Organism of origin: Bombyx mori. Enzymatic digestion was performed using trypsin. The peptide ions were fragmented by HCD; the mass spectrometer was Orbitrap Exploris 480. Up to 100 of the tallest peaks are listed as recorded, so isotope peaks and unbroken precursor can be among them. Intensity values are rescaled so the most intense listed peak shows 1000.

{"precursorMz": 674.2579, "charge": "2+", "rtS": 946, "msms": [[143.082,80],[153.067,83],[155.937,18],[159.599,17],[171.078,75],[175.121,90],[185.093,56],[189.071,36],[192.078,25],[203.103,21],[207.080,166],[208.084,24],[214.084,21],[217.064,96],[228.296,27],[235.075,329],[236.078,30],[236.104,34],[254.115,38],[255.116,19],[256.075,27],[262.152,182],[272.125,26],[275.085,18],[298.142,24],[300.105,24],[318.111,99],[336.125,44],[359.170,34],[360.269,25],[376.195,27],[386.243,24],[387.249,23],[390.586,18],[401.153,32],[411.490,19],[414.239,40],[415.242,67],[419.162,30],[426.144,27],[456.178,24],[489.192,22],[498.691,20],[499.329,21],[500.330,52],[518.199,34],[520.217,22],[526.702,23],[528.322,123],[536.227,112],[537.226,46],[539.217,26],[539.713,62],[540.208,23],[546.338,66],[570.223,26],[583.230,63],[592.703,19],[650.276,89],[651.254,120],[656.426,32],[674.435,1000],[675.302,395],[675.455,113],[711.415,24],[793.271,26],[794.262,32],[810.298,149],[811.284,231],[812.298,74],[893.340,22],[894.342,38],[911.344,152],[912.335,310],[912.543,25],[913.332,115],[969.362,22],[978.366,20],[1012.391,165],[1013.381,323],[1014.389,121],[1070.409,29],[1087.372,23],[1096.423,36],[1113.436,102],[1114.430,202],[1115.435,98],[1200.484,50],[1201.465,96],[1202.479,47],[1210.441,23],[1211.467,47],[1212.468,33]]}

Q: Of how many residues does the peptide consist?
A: Residue count: 11.

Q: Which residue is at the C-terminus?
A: Residue: arginine (R).

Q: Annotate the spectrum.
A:
175.121	y1
262.152	y2
376.195	y3
536.227	y4
650.276	y5
810.298	y6
911.344	y7
456.178	y7²⁺
1012.391	y8
1113.436	y9
1200.484	y10
235.075	b2
336.125	b3
812.298	b7
359.170	y3-NH3
793.271	y6-NH3
893.340	y7-H2O
1096.423	y9-NH3
171.078	b2-CH4SO
217.064	b2-H2O
272.125	b3-CH4SO
318.111	b3-H2O
419.162	b4-H2O
520.217	b5-H2O
207.080	a2
185.093	internal TT-H2O
203.103	internal TT
275.085	internal C(cam)N
208.084	a2 M+1
236.078	b2 M+1
537.226	y4 M+1

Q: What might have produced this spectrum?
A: M(ox)STTTC(cam)NC(cam)NSR
ID confidence: near certain, 99%

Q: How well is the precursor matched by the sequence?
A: The expected m/z is 674.2579, making the error -0.1 ppm.

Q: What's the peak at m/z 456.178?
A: m/z 456.178 is due to y7²⁺, that is, the last 7 residues (TCNCNSR), charge 2+.